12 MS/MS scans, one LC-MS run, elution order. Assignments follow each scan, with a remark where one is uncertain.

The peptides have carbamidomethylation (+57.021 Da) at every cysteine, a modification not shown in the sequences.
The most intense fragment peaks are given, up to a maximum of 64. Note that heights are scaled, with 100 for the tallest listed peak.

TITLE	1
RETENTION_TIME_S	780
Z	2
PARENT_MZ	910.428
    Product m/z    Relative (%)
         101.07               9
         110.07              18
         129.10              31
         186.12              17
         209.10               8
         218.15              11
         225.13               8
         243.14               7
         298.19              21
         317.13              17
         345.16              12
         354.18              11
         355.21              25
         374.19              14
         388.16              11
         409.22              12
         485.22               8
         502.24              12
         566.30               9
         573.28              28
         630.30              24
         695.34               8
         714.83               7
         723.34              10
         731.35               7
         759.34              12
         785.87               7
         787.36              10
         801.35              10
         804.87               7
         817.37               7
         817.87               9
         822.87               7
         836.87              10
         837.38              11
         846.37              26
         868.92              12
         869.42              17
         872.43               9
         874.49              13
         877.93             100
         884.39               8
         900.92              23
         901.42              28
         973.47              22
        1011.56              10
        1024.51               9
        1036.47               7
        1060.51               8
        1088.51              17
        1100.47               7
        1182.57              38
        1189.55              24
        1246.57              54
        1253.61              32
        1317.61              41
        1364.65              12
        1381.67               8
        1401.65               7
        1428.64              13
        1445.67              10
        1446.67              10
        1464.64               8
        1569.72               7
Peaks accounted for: 101.07 (imm(Q)), 110.07 (imm(H)), 129.10 (y1-H2O), 186.12 (b2), 209.10 (int HA), 218.15 (y2), 225.13 (b3-H2O), 243.14 (b3), 317.13 (int GMQ), 355.21 (y3), 374.19 (b4), 388.16 (int GMQA), 485.22 (b5-NH3), 502.24 (b5), 566.30 (y5-CH4SO), 573.28 (b6), 630.30 (b7), 714.83 (y13-NH3²⁺), 723.34 (y13²⁺), 731.35 (b8), 759.34 (y6), 801.35 (b15²⁺), 817.37 (y15²⁺), 817.87 (y15²⁺ iso1), 836.87 (b16²⁺), 837.38 (b16²⁺ iso1), 846.37 (b9), 872.43 (y7), 877.93 (precursor-CH4SO²⁺), 900.92 (precursor-H2O²⁺), 901.42 (precursor-NH3²⁺), 973.47 (y8), 1024.51 (y9-CH4SO), 1060.51 (b11), 1088.51 (y9), 1182.57 (y11-CH4SO), 1189.55 (b12), 1246.57 (y11), 1253.61 (y12-CH4SO), 1317.61 (y12), 1381.67 (y13-CH4SO), 1428.64 (y13-NH3), 1445.67 (y13), 1446.67 (y13 iso1), 1464.64 (b14), 1569.72 (y15-CH4SO)
Ranked matches: {"GKGMQAGTDTLEM(ox)QHAK at M+1": "confident, 99%"}
Calculated monoisotopic mass: 1817.8400 Da
Matched intensity: 82%
Observed mass: 1818.841 Da (M+1 peak)
Stretches of unproven order: G1-K2, M13-Q14

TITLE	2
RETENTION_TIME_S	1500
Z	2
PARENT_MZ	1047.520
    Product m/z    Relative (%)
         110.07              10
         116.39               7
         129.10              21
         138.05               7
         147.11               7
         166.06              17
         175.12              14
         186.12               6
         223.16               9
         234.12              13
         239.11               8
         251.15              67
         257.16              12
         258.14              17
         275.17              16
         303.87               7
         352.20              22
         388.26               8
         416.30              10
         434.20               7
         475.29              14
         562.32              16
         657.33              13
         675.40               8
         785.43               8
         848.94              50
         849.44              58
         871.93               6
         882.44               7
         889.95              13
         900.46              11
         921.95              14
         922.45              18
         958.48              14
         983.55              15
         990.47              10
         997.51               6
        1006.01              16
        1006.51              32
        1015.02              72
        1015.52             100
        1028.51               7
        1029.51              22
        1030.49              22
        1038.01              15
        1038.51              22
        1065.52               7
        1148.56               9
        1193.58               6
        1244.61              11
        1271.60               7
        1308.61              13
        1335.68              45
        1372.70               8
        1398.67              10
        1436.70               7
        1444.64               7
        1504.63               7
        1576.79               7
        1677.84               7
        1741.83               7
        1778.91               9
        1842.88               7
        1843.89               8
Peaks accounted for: 110.07 (imm(H)), 129.10 (y1-H2O), 147.11 (y1), 223.16 (a2), 251.15 (b2), 257.16 (y2-H2O), 258.14 (y2-NH3), 275.17 (y2), 352.20 (b3), 388.26 (y3), 475.29 (y4), 562.32 (y5), 657.33 (b6), 675.40 (y6), 785.43 (b7), 882.44 (b8-H2O), 889.95 (y16-CH4SO²⁺), 900.46 (b8), 921.95 (y16²⁺), 922.45 (y16²⁺ iso1), 958.48 (y17-CH4SO²⁺), 990.47 (y17²⁺), 1015.02 (precursor-CH4SO²⁺), 1015.52 (precursor-CH4SO²⁺ iso1), 1028.51 (b9), 1029.51 (b9 iso1), 1038.01 (precursor-H2O²⁺), 1038.51 (precursor-NH3²⁺), 1065.52 (y9), 1193.58 (y10), 1244.61 (y11-CH4SO), 1271.60 (b11), 1308.61 (y11), 1372.70 (y12-CH4SO), 1436.70 (y12), 1576.79 (y14-CH4SO), 1677.84 (y15-CH4SO), 1741.83 (y15), 1842.88 (y16), 1843.89 (y16 iso1)
Ranked matches: {"IHTTGFKDQNEM(ox)LSSLQK at M+1": "confident, 99%"}
Calculated monoisotopic mass: 2092.0259 Da
Matched intensity: 63%
Observed mass: 2093.025 Da (M+1 peak)
Stretches of unproven order: T4-F6, N10-E11

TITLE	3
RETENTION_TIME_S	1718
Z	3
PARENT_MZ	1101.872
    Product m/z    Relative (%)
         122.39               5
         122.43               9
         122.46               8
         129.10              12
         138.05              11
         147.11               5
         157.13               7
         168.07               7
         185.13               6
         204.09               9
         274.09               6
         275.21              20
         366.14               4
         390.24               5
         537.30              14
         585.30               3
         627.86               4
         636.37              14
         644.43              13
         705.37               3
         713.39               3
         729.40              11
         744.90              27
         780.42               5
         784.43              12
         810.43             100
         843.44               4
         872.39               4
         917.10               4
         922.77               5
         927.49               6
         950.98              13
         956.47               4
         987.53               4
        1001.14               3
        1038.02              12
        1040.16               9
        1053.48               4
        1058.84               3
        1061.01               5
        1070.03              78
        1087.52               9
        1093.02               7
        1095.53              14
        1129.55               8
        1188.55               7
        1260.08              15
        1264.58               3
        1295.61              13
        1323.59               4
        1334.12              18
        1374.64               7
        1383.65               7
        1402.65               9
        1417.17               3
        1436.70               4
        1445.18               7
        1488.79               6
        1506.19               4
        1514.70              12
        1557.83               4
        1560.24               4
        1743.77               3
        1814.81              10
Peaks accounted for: 129.10 (y1-H2O), 147.11 (y1), 713.39 (y8-H2O), 1095.53 (precursor-NH3³⁺), 1436.70 (y15)
Ranked matches: {"EAIQ(deam)GGLDTTKSMVM(ox)GTKDTMSTGLTGAANVAK at M+2": "tentative, 45%", "EAIQGGLDTTKSMVM(ox)GTKDTMSTGLTGAANVAK at M+3": "doubtful, 5%", "EAIQGGLDTTKSM(ox)VMGTKDTMSTGLTGAANVAK at M+3": "doubtful, 5%"}
Observed mass: 3302.594 Da (M+2 peak)

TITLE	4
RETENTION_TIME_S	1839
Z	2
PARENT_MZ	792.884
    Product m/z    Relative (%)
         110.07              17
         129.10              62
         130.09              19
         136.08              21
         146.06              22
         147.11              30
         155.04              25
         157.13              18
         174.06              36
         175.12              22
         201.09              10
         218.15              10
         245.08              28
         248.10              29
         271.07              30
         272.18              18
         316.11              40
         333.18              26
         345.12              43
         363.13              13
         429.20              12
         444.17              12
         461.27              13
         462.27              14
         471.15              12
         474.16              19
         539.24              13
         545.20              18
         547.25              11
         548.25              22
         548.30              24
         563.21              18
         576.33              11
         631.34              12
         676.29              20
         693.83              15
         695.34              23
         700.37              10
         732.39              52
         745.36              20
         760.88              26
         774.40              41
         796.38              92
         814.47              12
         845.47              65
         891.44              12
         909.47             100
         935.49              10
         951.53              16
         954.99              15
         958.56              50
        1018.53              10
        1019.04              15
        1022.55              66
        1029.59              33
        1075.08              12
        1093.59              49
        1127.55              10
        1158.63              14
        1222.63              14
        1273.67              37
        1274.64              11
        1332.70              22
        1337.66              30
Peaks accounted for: 129.10 (y1-H2O), 130.09 (y1-NH3), 147.11 (y1), 201.09 (int EA), 245.08 (int DE), 248.10 (b2), 316.11 (int DEA), 333.18 (y3), 345.12 (b3-H2O), 363.13 (b3), 429.20 (int DEAL), 461.27 (y4), 474.16 (b4-H2O), 545.20 (b5-H2O), 548.30 (y5), 563.21 (b5), 631.34 (y6-CH4SO), 676.29 (b6), 695.34 (y6), 732.39 (y7-CH4SO), 760.88 (precursor-CH4SO²⁺), 796.38 (y7), 845.47 (y8-CH4SO), 909.47 (y8), 958.56 (y9-CH4SO), 1022.55 (y9), 1029.59 (y10-CH4SO), 1093.59 (y10), 1158.63 (y11-CH4SO), 1222.63 (y11), 1273.67 (y12-CH4SO), 1337.66 (y12)
Ranked matches: {"GW(kyn)DEALLTM(ox)SKGEK": "fairly confident, 90%"}
Calculated monoisotopic mass: 1583.7501 Da
Matched intensity: 67%
Observed mass: 1583.753 Da
Stretches of unproven order: G1-W2, G12-E13

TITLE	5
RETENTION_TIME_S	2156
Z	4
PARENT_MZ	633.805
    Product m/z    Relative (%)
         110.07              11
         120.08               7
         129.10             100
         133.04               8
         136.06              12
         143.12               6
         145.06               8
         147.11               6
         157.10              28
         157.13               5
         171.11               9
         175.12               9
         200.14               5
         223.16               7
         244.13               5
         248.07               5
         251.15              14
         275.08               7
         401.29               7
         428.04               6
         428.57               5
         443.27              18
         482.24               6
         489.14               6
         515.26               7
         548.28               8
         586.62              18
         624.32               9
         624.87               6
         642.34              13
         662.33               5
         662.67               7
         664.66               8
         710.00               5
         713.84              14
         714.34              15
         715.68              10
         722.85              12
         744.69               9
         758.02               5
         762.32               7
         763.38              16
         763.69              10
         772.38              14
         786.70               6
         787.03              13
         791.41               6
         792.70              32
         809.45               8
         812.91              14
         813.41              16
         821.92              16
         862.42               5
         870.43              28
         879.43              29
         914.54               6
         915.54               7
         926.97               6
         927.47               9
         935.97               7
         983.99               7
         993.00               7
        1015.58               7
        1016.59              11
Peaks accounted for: 129.10 (a2), 133.04 (imm(C(cam))), 145.06 (int SG), 157.10 (b2), 175.12 (y1), 244.13 (b3), 248.07 (int SC), 275.08 (int CN), 401.29 (y3), 482.24 (y12³⁺), 515.26 (y13³⁺), 548.28 (y14³⁺), 586.62 (y15³⁺), 624.32 (y16³⁺), 662.33 (y17³⁺), 662.67 (y17³⁺ iso1), 713.84 (y12-H2O²⁺), 714.34 (y12-NH3²⁺), 715.68 (y18³⁺), 722.85 (y12²⁺), 744.69 (y19³⁺), 763.38 (y13-H2O²⁺), 763.69 (y20³⁺), 772.38 (y13²⁺), 786.70 (b22³⁺), 787.03 (b22³⁺ iso1), 792.70 (y21³⁺), 812.91 (y14-H2O²⁺), 813.41 (y14-H2O²⁺ iso1), 821.92 (y14²⁺), 870.43 (y15-H2O²⁺), 879.43 (y15²⁺), 926.97 (y16-H2O²⁺), 927.47 (y16-NH3²⁺), 935.97 (y16²⁺), 983.99 (y17-H2O²⁺), 993.00 (y17²⁺)
Ranked matches: {"GVSGSCNIDVVCPEGDGRR(cit)DIIR": "doubtful, 15%", "GVSGSCNIDVVCPEGDGR(cit)RDIIR": "doubtful, 15%"}
Observed mass: 2531.191 Da

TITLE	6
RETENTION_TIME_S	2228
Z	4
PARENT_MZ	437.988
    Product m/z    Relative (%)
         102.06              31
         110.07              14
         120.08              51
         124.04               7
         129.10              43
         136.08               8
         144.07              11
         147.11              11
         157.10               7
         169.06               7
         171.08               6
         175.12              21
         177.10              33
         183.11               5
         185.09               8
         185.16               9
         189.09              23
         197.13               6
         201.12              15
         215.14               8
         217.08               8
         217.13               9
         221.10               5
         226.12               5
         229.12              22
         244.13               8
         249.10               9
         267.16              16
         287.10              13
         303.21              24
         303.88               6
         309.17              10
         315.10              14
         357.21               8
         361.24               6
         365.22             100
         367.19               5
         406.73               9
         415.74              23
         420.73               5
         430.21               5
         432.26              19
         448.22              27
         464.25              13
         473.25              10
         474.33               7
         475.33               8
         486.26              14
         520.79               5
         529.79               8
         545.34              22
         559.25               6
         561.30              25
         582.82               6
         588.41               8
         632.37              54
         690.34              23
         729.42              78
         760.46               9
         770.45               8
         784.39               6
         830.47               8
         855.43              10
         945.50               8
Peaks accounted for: 102.06 (imm(E)), 120.08 (imm(F)), 157.10 (int PS-CO), 175.12 (y1), 177.10 (a2), 183.11 (int SI-H2O), 185.09 (int PS), 189.09 (int DT-CO), 201.12 (int SI), 217.08 (int DT), 229.12 (int DL), 244.13 (int KD), 303.21 (y2), 357.21 (int KDL), 365.22 (y6²⁺), 406.73 (y7-H2O²⁺), 415.74 (y7²⁺), 430.21 (b4-H2O), 432.26 (y3), 448.22 (b4), 464.25 (y8-H2O²⁺), 473.25 (y8²⁺), 486.26 (int KDLE), 520.79 (y9-H2O²⁺), 529.79 (y9²⁺), 545.34 (y4), 561.30 (b5), 632.37 (y5), 690.34 (b6), 729.42 (y6), 830.47 (y7), 945.50 (y8)
Ranked matches: {"GFKDLELDTPSIEKR at M+1": "confident, 99%"}
Calculated monoisotopic mass: 1746.9152 Da
Matched intensity: 70%
Observed mass: 1747.923 Da (M+1 peak)
Stretches of unproven order: G1-D4

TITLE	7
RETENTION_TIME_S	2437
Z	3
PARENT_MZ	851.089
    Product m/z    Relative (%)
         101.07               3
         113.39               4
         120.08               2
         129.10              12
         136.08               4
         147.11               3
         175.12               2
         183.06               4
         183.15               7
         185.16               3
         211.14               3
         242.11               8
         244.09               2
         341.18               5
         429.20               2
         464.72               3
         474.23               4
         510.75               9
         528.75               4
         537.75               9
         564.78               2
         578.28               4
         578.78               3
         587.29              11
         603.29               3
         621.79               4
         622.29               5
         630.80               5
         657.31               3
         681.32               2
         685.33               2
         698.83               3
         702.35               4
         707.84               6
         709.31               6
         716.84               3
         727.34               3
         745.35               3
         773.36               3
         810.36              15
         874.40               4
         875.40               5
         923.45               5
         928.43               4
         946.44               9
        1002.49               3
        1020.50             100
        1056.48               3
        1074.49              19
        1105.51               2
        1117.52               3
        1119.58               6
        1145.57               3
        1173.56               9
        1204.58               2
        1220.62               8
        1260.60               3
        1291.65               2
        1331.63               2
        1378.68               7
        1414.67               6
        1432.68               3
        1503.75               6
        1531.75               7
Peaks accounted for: 101.07 (imm(Q)), 129.10 (y1-H2O), 147.11 (y1), 183.15 (int PI-CO), 211.14 (int PI), 429.20 (b7-H2O²⁺), 464.72 (b8-H2O²⁺), 474.23 (b4), 510.75 (y9²⁺), 528.75 (b9-H2O²⁺), 537.75 (b9²⁺), 578.28 (b10-H2O²⁺), 578.78 (b10-NH3²⁺), 587.29 (b10²⁺), 621.79 (b11-H2O²⁺), 622.29 (y5), 630.80 (b11²⁺), 657.31 (b12-H2O²⁺), 685.33 (b6), 707.84 (b13-H2O²⁺), 709.31 (y6), 716.84 (b13²⁺), 810.36 (y7), 875.40 (b7), 923.45 (y8), 928.43 (b8-H2O), 946.44 (b8), 1002.49 (y9-H2O), 1020.50 (y9), 1056.48 (b9-H2O), 1074.49 (b9), 1119.58 (y10), 1145.57 (a10), 1173.56 (b10), 1220.62 (y11), 1260.60 (b11), 1291.65 (y12), 1331.63 (b12), 1378.68 (y13), 1414.67 (b13-H2O), 1432.68 (b13), 1503.75 (a14), 1531.75 (b14)
Ranked matches: {"ETSRPNW(kyn)AQVSATVPITSCSVEK": "fairly confident, 90%"}
Calculated monoisotopic mass: 2550.2384 Da
Matched intensity: 83%
Observed mass: 2550.245 Da
Stretches of unproven order: E1-R4, P5-N6, C19-E22

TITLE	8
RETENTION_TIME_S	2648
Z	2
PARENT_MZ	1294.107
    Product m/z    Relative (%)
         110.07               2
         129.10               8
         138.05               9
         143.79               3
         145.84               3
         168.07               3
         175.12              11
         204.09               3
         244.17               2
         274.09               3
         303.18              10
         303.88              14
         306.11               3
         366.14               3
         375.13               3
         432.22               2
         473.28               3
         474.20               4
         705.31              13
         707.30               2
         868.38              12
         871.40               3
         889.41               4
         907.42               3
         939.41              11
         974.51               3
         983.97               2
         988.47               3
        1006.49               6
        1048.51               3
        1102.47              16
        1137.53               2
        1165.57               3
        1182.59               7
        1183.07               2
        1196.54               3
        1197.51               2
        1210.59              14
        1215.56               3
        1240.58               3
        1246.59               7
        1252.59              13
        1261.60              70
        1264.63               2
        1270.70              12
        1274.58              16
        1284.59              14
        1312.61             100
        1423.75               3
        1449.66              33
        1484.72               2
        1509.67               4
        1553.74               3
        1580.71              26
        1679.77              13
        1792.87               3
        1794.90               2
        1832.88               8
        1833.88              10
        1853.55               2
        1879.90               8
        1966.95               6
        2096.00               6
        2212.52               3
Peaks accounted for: 110.07 (imm(H)), 175.12 (y1), 303.18 (y2), 306.11 (b3), 375.13 (b4-H2O), 432.22 (y3), 474.20 (b5-H2O), 705.31 (y6), 707.30 (b7), 868.38 (y7), 889.41 (b9-H2O), 907.42 (b9), 939.41 (y8), 983.97 (y17²⁺), 988.47 (b10-H2O), 1006.49 (b10), 1102.47 (y9), 1137.53 (b11), 1210.59 (b12-CH4SO), 1215.56 (y10), 1246.59 (a12), 1261.60 (precursor-CH4SO²⁺), 1274.58 (b12), 1284.59 (precursor-H2O²⁺), 1312.61 (y11), 1449.66 (y12), 1484.72 (b14), 1580.71 (y13), 1679.77 (y14), 1792.87 (y15), 1879.90 (y16), 1966.95 (y17)
Ranked matches: {"SAM(ox)SVQSSLVMHPIYAYGSEEQR at M+1": "confident, 99%"}
Calculated monoisotopic mass: 2585.1890 Da
Matched intensity: 74%
Observed mass: 2586.199 Da (M+1 peak)
Stretches of unproven order: S1-M3, S4-Q6, G18-E20

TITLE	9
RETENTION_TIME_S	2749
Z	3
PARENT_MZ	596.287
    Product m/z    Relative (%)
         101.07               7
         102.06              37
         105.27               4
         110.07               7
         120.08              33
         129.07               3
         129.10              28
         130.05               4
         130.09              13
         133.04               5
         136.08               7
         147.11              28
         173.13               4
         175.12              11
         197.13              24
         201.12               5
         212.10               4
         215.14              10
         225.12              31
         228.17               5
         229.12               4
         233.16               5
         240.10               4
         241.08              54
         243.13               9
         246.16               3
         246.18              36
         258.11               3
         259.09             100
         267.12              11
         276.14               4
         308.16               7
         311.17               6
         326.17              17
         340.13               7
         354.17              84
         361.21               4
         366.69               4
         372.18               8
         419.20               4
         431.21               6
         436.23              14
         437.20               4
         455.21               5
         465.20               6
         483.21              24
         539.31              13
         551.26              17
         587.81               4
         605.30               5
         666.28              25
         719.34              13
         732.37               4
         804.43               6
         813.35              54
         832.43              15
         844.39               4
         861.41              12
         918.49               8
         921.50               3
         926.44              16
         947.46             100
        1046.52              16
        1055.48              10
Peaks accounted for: 101.07 (imm(Q)), 102.06 (imm(E)), 120.08 (imm(F)), 175.12 (y1), 246.16 (y2), 276.14 (b2), 366.69 (b6²⁺), 419.20 (y3-NH3), 431.21 (b7²⁺), 436.23 (y3), 455.21 (y7-NH3²⁺), 551.26 (y4), 666.28 (y5), 732.37 (b6), 813.35 (y6), 844.39 (b7-NH3), 861.41 (b7), 926.44 (y7), 1055.48 (y8)
Ranked matches: {"M(ox)KLNTQEIFDDW(kyn)AR": "fairly confident, 90%"}
Calculated monoisotopic mass: 1785.8356 Da
Matched intensity: 26%
Observed mass: 1785.839 Da
Stretches of unproven order: M1-K2, L3-Q6

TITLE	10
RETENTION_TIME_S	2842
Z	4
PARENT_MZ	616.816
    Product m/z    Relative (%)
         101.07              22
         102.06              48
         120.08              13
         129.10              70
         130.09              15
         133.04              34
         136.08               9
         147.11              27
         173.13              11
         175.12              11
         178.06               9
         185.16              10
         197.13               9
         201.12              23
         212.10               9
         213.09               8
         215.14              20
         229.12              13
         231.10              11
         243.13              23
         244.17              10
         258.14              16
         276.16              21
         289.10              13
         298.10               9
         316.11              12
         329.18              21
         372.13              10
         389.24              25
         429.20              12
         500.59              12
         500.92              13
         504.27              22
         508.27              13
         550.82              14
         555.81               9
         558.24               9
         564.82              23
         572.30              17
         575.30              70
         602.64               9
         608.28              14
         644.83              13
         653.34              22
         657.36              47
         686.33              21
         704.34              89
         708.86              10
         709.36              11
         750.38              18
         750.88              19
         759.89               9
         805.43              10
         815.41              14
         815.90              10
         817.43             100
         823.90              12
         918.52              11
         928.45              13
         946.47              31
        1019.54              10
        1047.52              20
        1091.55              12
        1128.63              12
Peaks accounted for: 101.07 (imm(Q)), 102.06 (imm(E)), 129.10 (y1-H2O), 130.09 (y1-NH3), 133.04 (imm(C(cam))), 147.11 (y1), 173.13 (int LS-CO), 201.12 (int LS), 213.09 (int TE-H2O), 215.14 (int EL-CO), 229.12 (int LD), 231.10 (int TE), 243.13 (int EL), 258.14 (y2-H2O), 276.16 (y2), 289.10 (int CQ), 298.10 (int EAD-H2O), 316.11 (int EAD), 329.18 (int TNL), 389.24 (y3), 429.20 (int LEAD), 504.27 (y4), 508.27 (b9²⁺), 555.81 (b10-H2O²⁺), 564.82 (b10²⁺), 572.30 (b5), 575.30 (y5), 644.83 (b11²⁺), 686.33 (y6-H2O), 704.34 (y6), 708.86 (b12²⁺), 709.36 (b12²⁺ iso1), 750.38 (b13-H2O²⁺), 750.88 (b13-NH3²⁺), 815.90 (y14-H2O²⁺), 817.43 (y7), 823.90 (b14²⁺), 946.47 (y8), 1047.52 (y9), 1128.63 (b10)
Ranked matches: {"KTNLDKDLSLCQTELEADLEK at M+1": "confident, 99%"}
Calculated monoisotopic mass: 2462.2210 Da
Matched intensity: 76%
Observed mass: 2463.235 Da (M+1 peak)
Stretches of unproven order: K1-D5, K6-S9

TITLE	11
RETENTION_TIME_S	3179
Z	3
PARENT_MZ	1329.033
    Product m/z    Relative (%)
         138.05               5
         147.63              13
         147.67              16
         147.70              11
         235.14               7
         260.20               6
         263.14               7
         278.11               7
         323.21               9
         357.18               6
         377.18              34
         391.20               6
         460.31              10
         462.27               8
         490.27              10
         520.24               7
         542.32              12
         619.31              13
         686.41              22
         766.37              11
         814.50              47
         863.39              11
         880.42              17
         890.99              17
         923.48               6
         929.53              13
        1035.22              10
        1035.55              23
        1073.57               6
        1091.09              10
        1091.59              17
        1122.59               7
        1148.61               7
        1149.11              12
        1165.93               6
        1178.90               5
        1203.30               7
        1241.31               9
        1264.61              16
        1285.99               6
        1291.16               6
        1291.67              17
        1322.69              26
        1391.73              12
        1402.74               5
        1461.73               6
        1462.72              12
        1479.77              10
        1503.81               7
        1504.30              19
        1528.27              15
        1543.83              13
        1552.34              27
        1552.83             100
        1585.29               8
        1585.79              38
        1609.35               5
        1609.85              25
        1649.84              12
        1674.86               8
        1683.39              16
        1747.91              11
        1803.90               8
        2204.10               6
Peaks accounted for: 235.14 (a2), 260.20 (y2), 263.14 (b2), 278.11 (int YN), 323.21 (int PPK), 357.18 (int NIE), 377.18 (b3), 391.20 (int YNI), 460.31 (y4), 462.27 (a4), 490.27 (b4), 520.24 (int YNIE), 619.31 (b5), 686.41 (y6), 766.37 (b6), 814.50 (y7), 863.39 (b7-NH3), 880.42 (b7), 890.99 (y15²⁺), 929.53 (y8), 1091.09 (y19²⁺), 1091.59 (y19²⁺ iso1), 1148.61 (y20²⁺), 1149.11 (y20²⁺ iso1), 1291.16 (y23²⁺), 1291.67 (y23²⁺ iso1), 1322.69 (precursor-NH3³⁺), 1402.74 (b12), 1461.73 (b26-NH3²⁺), 1503.81 (y27²⁺), 1504.30 (y27²⁺ iso1), 1543.83 (y28-NH3²⁺), 1552.34 (y28²⁺), 1552.83 (y13-H2O), 1585.29 (b28²⁺), 1585.79 (b28²⁺ iso1), 1609.35 (y29²⁺), 1609.85 (y29²⁺ iso1), 1803.90 (b32-H2O²⁺)
Ranked matches: {"VYNIEFNPPKTVGIDDLTGEPLIQREDDKPETVIK at M+2": "fairly confident, 85%", "VYNIEFNPPKTVGIDDLTGEPLIQ(deam)REDDKPETVIK at M+1": "doubtful, 5%"}
Calculated monoisotopic mass: 3982.0575 Da
Matched intensity: 70%
Observed mass: 3984.077 Da (M+2 peak)
Stretches of unproven order: V1-Y2, P9-V12, G13-D15, L17-E20, P21-D27, P30-E31, T32-V33, I34-K35

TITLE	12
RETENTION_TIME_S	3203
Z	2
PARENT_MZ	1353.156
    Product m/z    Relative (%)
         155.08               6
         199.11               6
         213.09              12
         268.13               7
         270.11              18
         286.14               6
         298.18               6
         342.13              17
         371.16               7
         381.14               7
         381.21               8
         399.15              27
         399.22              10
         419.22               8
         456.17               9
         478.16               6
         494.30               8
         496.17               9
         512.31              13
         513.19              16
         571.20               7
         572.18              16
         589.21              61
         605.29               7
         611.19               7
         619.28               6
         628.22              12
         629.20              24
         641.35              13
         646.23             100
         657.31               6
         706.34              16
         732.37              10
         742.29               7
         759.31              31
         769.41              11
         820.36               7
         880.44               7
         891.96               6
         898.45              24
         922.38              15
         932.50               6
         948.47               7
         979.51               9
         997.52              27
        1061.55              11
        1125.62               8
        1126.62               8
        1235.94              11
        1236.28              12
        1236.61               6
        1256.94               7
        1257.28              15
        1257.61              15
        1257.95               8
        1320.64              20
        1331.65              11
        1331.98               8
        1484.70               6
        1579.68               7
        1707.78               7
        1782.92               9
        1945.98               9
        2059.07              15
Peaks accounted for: 1320.64 (precursor-CH4SO²⁺), 1484.70 (y12)
Ranked matches: {"TLLHDM(ox)DAGHLSFVEEVFENQTR at M+1": "tentative, 60%", "VQSSFMVSLGVSERAEYHGKNHSR": "doubtful, 15%"}
Observed mass: 2704.297 Da (M+1 peak)

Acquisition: Organism(s): Homo sapiens. Conditions of this sample: material: right atrium biopsy; clinical group: mitral valve regurgitation; fraction: 10. The peptides result from digestion with trypsin. Instrument: Q Exactive (fragmentation by HCD).